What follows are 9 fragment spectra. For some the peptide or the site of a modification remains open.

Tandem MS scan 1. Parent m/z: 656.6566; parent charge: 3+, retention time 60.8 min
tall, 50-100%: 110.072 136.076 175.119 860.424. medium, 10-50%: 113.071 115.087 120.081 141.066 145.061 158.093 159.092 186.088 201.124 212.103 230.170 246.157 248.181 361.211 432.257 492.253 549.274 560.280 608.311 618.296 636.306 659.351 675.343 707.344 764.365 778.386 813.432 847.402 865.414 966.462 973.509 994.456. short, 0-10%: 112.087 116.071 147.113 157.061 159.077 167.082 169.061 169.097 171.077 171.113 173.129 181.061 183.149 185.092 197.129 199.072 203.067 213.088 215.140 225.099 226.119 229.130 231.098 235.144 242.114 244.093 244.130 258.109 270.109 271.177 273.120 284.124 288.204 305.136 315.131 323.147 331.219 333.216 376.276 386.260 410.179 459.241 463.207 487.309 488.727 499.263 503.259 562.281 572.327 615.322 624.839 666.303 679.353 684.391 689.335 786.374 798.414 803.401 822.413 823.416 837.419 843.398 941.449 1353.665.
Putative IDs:
1. [+229.1629]-MMGSAGTEIGQNEGSLR via the M+1 peak	firm, 99%
Intensity explained: 43%
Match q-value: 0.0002
What each peak is:
112.087  R-17 immonium
158.093  y1-17
175.119  y1
230.170  tag ion
271.177  y2-17
273.120  int(GSAG)
288.204  y2
333.216  a1
361.211  b1
432.257  y4
492.253  b2
549.274  b3
608.311  a4
618.296  b4-18
636.306  b4
675.343  y6
679.353  a5
689.335  b5-18
707.344  b5
764.365  b6
786.374  y7-17
803.401  y7
837.419  a7
843.398  y8-17
847.402  b7-18
860.424  y8
865.414  b7
966.462  a8
973.509  y9
994.456  b8

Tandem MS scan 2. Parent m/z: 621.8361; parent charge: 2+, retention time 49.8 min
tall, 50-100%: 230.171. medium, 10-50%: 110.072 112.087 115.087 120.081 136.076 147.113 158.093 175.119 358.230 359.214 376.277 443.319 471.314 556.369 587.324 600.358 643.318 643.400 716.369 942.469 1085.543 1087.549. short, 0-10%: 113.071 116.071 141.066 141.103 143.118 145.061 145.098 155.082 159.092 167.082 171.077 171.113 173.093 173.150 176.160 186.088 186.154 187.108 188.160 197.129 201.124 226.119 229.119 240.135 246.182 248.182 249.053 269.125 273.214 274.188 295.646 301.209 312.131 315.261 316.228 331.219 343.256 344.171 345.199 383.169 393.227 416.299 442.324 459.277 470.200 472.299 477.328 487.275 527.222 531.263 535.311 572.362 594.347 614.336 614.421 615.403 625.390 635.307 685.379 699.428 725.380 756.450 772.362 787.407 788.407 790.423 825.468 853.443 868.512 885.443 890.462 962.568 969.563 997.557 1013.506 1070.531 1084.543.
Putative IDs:
1. [+229.1629]-AGIEVGSAD[-18.0106]GR	good, 90%
Intensity explained: 36%
What each peak is:
112.087  R-17 immonium
158.093  y1-17
175.119  y1
230.171  tag ion
273.214  a1
301.209  b1
312.131  y3-17
358.230  b2
383.169  y4-17
443.319  a3
470.200  y5-17
471.314  b3
527.222  y6-17
572.362  a4
600.358  b4
643.318  y7
699.428  b5
756.450  b6
772.362  y8
825.468  b7-18
885.443  y9
942.469  y10

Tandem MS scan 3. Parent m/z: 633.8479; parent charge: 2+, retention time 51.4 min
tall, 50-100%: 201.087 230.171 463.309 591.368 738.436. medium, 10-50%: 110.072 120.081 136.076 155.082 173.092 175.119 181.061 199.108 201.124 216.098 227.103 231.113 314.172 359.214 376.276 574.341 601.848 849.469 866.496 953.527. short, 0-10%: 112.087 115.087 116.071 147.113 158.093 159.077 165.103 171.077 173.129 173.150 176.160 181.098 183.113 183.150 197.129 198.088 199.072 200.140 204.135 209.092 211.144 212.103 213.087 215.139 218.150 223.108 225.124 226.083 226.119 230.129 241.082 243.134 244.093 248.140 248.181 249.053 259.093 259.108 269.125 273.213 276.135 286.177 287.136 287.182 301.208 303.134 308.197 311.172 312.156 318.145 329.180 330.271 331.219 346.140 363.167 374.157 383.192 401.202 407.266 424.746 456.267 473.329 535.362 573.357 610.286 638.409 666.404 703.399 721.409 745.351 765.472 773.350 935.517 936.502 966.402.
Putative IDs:
1. AEISQFQSK[+229.1629]	firm, 99%
Intensity explained: 65%
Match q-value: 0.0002
What each peak is:
120.081  F immonium
173.092  a2
173.129  int(IS-28)
183.113  int(IS-18)
198.088  int(SQ-18)
201.087  b2
201.124  int(IS)
215.139  int(EI-28)
216.098  int(SQ)
225.124  int(EI-18)
230.171  tag ion
243.134  int(EI)
248.140  int(QF-28)
276.135  int(QF)
286.177  a3
311.172  int(ISQ-18)
314.172  b3
329.180  int(ISQ)
363.167  int(SQF)
376.276  y1
383.192  b4-18
401.202  b4
424.746  y5-18(2+)
463.309  y2
573.357  y3-18
574.341  y3-17
591.368  y3
721.409  y4-17
738.436  y4
849.469  y5-17
866.496  y5
935.517  y6-18
936.502  y6-17
953.527  y6

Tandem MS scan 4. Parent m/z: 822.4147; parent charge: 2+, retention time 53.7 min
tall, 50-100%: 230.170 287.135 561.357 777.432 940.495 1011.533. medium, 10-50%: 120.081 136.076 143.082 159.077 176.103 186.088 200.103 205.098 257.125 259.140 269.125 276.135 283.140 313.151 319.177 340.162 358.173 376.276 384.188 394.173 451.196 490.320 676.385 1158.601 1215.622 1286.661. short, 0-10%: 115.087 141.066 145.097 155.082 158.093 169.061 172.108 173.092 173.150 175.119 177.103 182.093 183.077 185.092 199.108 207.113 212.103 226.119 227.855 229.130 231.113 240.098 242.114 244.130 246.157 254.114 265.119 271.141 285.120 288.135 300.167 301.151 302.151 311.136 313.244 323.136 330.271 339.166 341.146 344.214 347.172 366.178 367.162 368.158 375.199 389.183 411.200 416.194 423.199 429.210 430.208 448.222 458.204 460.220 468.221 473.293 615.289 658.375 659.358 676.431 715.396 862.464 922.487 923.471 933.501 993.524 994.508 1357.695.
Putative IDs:
1. TGQAAGFAYTDANK[+229.1629]	firm, 99%
Intensity explained: 73%
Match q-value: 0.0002
What each peak is:
115.087  int(AA-28)
120.081  F immonium
136.076  Y immonium
141.066  b2-18
143.082  int(AA)
158.093  int(GQ-28)
159.077  b2
172.108  int(QA-28)
177.103  int(GF-28)
186.088  int(GQ)
200.103  int(QA)
205.098  int(GF)
230.170  tag ion
257.125  int(GQA)
259.140  a3
265.119  int(YT)
269.125  b3-18
271.141  int(QAA)
276.135  int(AGF)
287.135  b3
340.162  b4-18
341.146  b4-17
347.172  int(AAGF)
358.173  b4
376.276  y1
411.200  b5-18
429.210  b5
468.221  b6-18
473.293  y2-17
490.320  y2
561.357  y3
615.289  b7-18
658.375  y4-18
659.358  y4-17
676.385  y4
777.432  y5
922.487  y6-18
923.471  y6-17
940.495  y6
993.524  y7-18
994.508  y7-17
1011.533  y7
1158.601  y8
1215.622  y9
1286.661  y10
1357.695  y11

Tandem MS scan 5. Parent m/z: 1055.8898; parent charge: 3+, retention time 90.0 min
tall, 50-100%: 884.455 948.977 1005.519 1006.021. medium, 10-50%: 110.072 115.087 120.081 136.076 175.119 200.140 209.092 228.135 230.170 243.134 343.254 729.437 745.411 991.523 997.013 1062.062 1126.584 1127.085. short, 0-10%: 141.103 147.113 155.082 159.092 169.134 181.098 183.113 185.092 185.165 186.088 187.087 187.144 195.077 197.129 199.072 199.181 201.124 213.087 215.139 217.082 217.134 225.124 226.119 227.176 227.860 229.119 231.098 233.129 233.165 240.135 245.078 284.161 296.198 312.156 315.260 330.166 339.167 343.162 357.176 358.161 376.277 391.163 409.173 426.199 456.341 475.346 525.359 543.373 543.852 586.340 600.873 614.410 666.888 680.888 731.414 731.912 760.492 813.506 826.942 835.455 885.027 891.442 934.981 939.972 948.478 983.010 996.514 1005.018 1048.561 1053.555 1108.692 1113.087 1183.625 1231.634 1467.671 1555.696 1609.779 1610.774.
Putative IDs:
1. [+229.1629]-ILSADK[+229.1629]NC[+57.0215]EYDELIEINLDTLEP	good, 90%
Intensity explained: 70%
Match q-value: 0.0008
What each peak is:
136.076  Y immonium
183.113  int(LS-18)
187.144  int(TL-28)
197.129  int(TL-18)
199.072  int(DT-18)
199.181  int(LI-28)
200.140  int(IN-28)
201.124  int(LS)
215.139  int(TL)
217.082  int(DT)
225.124  int(EL-18)
227.176  int(LI)
228.135  int(IN)
229.119  int(LD)
230.170  tag ion
243.134  int(EL)
245.078  int(DE)
312.156  int(LDT-18)
315.260  a1
330.166  int(LDT)
339.167  int(EIN-18)
343.162  int(NLD)
343.254  b1
357.176  int(EIN)
358.161  int(DEL)
456.341  b2
525.359  b3-18
543.373  b3
543.852  b6(2+)
600.873  b7(2+)
614.410  b4
680.888  b8(2+)
729.437  b5
745.411  b9(2+)
826.942  b10(2+)
884.455  b11(2+)
939.972  b12-18(2+)
948.977  b12(2+)
996.514  b13-18(2+)
997.013  b13-17(2+)
1005.519  b13(2+)
1006.021  b13(2+)+i
1053.555  b14-17(2+)
1062.062  b14(2+)
1126.584  b15(2+)
1127.085  b15(2+)+i
1231.634  b17-17(2+)

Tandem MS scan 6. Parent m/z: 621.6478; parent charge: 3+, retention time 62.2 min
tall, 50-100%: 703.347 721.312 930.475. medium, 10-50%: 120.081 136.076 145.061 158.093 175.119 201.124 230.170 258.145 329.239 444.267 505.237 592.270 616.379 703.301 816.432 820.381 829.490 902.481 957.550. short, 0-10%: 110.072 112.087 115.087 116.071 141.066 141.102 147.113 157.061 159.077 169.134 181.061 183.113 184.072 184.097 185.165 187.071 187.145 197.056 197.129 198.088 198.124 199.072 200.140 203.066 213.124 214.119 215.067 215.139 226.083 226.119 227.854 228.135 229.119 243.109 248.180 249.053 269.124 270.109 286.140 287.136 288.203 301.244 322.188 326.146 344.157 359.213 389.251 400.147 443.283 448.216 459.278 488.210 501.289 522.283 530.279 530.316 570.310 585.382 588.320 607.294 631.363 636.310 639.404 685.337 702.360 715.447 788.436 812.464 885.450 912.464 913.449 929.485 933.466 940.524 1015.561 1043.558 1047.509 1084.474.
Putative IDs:
1. [+229.1629]-VN[+0.9840]GSDLNIVESGSGER	firm, 99%
Intensity explained: 68%
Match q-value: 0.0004
What each peak is:
112.087  R-17 immonium
145.061  int(GS)
158.093  y1-17
159.077  int(GE-28)
175.119  y1
187.071  int(GE)
200.140  int(LN-28)
201.124  int(DL-28)
203.066  int(SD)
228.135  int(LN)
229.119  int(DL)
230.170  tag ion
287.136  y2-17
301.244  a1
329.239  b1
344.157  y3-17
444.267  b2
448.216  y4
488.210  y5-17
501.289  b3
505.237  y5
570.310  b4-18
588.320  b4
592.270  y6
685.337  b5-18
703.301  y7-18
703.347  b5
721.312  y7
788.436  a6
816.432  b6
820.381  y8
902.481  a7
912.464  b7-18
913.449  b7-17
930.475  b7
933.466  y9
1015.561  a8
1043.558  b8
1047.509  y10

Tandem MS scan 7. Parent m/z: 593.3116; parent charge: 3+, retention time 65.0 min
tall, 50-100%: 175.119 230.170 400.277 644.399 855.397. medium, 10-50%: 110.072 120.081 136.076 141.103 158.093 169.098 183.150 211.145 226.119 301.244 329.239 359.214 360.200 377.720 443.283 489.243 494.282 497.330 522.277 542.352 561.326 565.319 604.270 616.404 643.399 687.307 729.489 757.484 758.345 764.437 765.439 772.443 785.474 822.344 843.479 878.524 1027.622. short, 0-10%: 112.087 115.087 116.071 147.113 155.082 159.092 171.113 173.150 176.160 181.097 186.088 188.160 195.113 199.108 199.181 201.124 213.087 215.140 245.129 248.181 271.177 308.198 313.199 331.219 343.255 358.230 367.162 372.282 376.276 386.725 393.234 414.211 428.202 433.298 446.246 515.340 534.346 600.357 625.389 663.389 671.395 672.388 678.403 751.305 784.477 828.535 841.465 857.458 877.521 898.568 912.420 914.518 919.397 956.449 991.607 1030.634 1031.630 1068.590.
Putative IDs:
1. [+229.1629]-VAPFITPAM[+15.9949]DEGQR via the M+1 peak	firm, 99%
Intensity explained: 50%
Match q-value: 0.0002
What each peak is:
112.087  R-17 immonium
120.081  F immonium
158.093  y1-17
175.119  y1
230.170  tag ion
301.244  a1
329.239  b1
360.200  y3
372.282  a2
400.277  b2
489.243  y4
497.330  b3
604.270  y5
616.404  a4
644.399  b4
687.307  y6-64
729.489  a5
751.305  y6
757.484  b5
758.345  y7-64
822.344  y7
855.397  y8-64
919.397  y8
956.449  y9-64

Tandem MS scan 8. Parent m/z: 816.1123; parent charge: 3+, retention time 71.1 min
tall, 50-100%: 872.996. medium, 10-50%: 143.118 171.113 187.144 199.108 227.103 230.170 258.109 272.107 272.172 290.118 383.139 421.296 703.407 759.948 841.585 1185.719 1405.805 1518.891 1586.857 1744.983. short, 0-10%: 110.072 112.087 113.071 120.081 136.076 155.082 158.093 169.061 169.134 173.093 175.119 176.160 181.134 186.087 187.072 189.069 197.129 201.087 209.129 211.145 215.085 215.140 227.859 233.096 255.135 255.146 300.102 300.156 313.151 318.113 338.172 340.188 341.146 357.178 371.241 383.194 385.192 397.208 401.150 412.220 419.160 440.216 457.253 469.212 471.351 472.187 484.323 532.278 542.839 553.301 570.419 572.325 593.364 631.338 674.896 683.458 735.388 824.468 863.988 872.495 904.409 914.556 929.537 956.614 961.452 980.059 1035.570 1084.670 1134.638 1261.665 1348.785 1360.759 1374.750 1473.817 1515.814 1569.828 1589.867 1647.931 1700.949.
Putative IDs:
1. VAEGMTLPELGYTQDK[+229.1629]IVPR	firm, 99%
Intensity explained: 78%
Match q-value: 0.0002
What each peak is:
112.087  R-17 immonium
136.076  Y immonium
143.118  a2
158.093  y1-17
169.061  int(EG-18)
169.134  int(VP-28)
171.113  b2
173.093  int(AE-28)
175.119  y1
187.072  int(EG)
187.144  int(TL-28)
189.069  int(GM)
197.129  int(VP)
199.108  int(PE-28)
201.087  int(AE)
211.145  int(LP)
215.085  int(MT-18)
215.140  int(TL)
227.103  int(PE)
230.170  tag ion
233.096  int(MT)
255.146  y2-17
258.109  int(AEG)
272.107  int(GMT-18)
272.172  y2
290.118  int(GMT)
300.102  int(EGM-18)
300.156  b3
318.113  int(EGM)
340.188  int(LPE)
357.178  b4
371.241  y3
397.208  int(PELG)
419.160  int(EGMT)
421.296  y5(2+)
471.351  int(K[+229.1629]I)
484.323  y4
542.839  y7(2+)
570.419  int(K[+229.1629]IV)
593.364  y8(2+)
674.896  y9(2+)
703.407  y10(2+)
759.948  y11(2+)
824.468  y12(2+)
841.585  y5
863.988  y13-18(2+)
872.996  y13(2+)
929.537  y14(2+)
956.614  y6
980.059  y15(2+)
1084.670  y7
1185.719  y8
1348.785  y9
1405.805  y10
1518.891  y11
1647.931  y12
1744.983  y13

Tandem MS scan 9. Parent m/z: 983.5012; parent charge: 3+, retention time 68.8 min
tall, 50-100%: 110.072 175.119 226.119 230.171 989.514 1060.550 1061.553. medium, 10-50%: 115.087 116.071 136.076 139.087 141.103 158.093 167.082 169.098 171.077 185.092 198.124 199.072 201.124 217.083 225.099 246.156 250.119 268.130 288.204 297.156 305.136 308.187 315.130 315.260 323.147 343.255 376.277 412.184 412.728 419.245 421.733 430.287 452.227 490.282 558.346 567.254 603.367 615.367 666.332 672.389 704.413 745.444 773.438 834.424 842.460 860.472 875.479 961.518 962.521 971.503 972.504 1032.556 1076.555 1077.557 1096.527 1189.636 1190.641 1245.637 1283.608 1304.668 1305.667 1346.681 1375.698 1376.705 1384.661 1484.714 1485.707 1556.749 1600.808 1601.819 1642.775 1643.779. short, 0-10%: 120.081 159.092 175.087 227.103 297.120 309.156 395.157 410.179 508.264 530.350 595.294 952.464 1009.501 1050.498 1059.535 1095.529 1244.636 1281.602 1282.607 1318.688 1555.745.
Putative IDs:
1. [+229.1629]-LSQGGTSEAPSTPQADLSNGNTLAMIR via the M+3 peak	fair, 80%
2. [+229.1629]-LSQGGTSEAPSTPQADLNSGNTLAMIR via the M+3 peak	speculative, 20%
The order of two neighbouring residues is in doubt.
What each peak is (first sequence):
158.093  y1-17
175.119  y1
230.171  tag ion
288.204  y2
297.156  int(PQA)
315.130  int(QAD)
315.260  a1
343.255  b1
412.184  int(PQAD)
419.245  y3
430.287  b2
490.282  y4
530.350  a3
558.346  b3
603.367  y5
615.367  b4
672.389  b5
704.413  y6
745.444  a6
773.438  b6
842.460  b7-18
860.472  b7
875.479  y8
961.518  a8
962.521  a8+i
971.503  b8-18
972.504  y9-17
989.514  b8
1032.556  a9
1059.535  y10-17
1060.550  b9
1061.553  b9+i
1076.555  y10
1077.557  y10+i
1189.636  y11
1190.641  y11+i
1244.636  b11
1245.637  b11+i
1304.668  y12
1305.667  y12+i
1375.698  y13
1376.705  y13+i
1600.808  y15
1601.819  y15+i

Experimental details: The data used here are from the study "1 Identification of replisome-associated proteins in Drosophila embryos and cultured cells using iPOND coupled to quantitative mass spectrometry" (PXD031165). The sample originates from Drosophila melanogaster. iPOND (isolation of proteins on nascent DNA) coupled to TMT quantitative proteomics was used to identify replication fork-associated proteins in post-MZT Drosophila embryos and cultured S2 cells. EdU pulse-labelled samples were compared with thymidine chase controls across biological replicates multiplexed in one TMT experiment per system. Conditions of this sample: extract: iPOND streptavidin pull-down of EdU-labelled nascent chromatin; multiplexed conditions: EdU pulse and thymidine chase replicates. The enzyme used for digestion was trypsin. Fragmentation was carried out by HCD.